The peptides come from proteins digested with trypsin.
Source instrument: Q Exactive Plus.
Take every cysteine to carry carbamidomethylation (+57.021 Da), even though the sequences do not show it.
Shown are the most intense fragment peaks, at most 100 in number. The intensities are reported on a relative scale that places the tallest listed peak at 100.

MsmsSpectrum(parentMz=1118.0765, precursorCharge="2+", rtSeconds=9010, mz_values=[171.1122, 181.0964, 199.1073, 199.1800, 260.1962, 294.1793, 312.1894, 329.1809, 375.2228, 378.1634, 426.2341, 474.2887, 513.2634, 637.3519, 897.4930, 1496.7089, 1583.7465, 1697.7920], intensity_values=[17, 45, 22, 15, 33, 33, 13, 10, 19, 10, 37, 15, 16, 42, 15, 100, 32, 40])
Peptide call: IIPTLNSPDEEEFLYVDIK - good, 90%
Modified residues: none
Chemical formula: C103H159N21O34
Precursor error: +1.2 ppm
Bond coverage: 8 of 18
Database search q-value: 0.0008
Specificity: one end was not made by the enzyme
Residues the ladder does not order: I1-L5, P8-E12, F13-L14, I18-K19
Marked peaks:
  260.20 y2
  375.22 y3
  474.29 y4
  637.35 y5
  897.49 y7
  1496.71 y12
  1583.75 y13
  1697.79 y14
  199.18 a2
  171.11 int(PT-CO)
  181.10 int(PT-H2O)
  199.11 int(PT)
  294.18 int(IPT-H2O)
  312.19 int(IPT)
  329.18 int(TLN)
  378.16 int(YVD)
  426.23 int(PTLN)
  513.26 int(PTLNS)